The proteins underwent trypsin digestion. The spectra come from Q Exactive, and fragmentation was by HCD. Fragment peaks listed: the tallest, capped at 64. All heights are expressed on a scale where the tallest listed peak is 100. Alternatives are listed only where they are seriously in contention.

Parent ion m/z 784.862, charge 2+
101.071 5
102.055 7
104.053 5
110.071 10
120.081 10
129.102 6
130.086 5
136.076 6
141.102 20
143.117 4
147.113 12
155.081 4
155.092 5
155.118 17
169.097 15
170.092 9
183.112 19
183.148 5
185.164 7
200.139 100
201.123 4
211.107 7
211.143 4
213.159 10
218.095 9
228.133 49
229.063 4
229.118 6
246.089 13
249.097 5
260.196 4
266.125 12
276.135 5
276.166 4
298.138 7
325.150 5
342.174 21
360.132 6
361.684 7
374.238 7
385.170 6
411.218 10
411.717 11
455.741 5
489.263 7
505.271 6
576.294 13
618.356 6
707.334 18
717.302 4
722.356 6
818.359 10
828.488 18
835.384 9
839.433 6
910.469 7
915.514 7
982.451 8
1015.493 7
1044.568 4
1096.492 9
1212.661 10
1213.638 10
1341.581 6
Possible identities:
* NINMNFQMSDNLK | 99%
PTMs: none | Bonds covered: 11 of 12 | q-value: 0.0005
Peak identities:
immonium Q 101.071
immonium M 104.053
immonium F 120.081
y1-H2O 129.102
y1-NH3 130.086
y1 147.113
a2 200.139
b2-NH3 211.107
internal NM-CO 218.095
b2 228.133
internal NM 246.089
y2 260.196
b3-NH3 325.150
b3 342.174
internal NMN 360.132
y3 374.238
y4 489.263
y5 576.294
y6 707.334
b6-NH3 717.302
y7-NH3 818.359
y7 835.384
y8 982.451
y9 1096.492
y11 1341.581